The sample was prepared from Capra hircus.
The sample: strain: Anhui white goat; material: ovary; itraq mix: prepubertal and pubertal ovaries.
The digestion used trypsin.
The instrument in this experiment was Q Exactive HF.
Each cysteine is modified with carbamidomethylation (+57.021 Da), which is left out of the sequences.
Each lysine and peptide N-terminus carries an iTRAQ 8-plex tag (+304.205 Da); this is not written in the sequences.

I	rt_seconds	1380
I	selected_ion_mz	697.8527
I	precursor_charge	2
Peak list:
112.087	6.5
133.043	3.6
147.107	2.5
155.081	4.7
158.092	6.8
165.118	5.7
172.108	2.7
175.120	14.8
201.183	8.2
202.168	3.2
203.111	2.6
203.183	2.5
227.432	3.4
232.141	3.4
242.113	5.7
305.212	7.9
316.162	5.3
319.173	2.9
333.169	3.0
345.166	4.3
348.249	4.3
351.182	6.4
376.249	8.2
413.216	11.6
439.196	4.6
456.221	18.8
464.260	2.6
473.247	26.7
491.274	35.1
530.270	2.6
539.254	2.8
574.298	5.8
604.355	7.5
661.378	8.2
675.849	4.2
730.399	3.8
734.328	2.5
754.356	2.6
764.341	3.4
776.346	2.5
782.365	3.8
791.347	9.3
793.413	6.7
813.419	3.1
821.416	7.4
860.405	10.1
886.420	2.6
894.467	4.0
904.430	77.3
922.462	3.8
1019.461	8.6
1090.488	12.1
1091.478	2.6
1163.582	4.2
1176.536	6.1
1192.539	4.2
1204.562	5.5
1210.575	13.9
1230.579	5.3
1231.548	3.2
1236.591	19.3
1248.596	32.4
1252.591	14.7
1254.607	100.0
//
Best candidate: ADIGCTPGSGR
ID confidence: 0.99
Monoisotopic mass: 1393.6927 Da
Error: -1.3 ppm
Bond coverage: 9 of 10
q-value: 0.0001
Observed mass: 1393.691 Da
Assigned peaks: y1 +R at 175.120; y2 +G at 232.141; y3 +S at 319.173; y5 +PG at 473.247; y6 +T at 574.298; y7 +C at 734.328; y8 +G at 791.347; y9 +I at 904.430; y10 +D at 1019.461; b1 +A at 376.249; b2 +D at 491.274; b3 +I at 604.355; b4 +G at 661.378; b5 +C at 821.416; b6 +T at 922.462; b9 +PGS at 1163.582; y1-NH3 at 158.092; y5-NH3 at 456.221; y9-H2O at 886.420; a6 at 894.467; internal-PG at 155.081; internal-PGS at 242.113; immonium R-NH3 at 112.087; immonium C(cam) at 133.043; whole tag at 305.212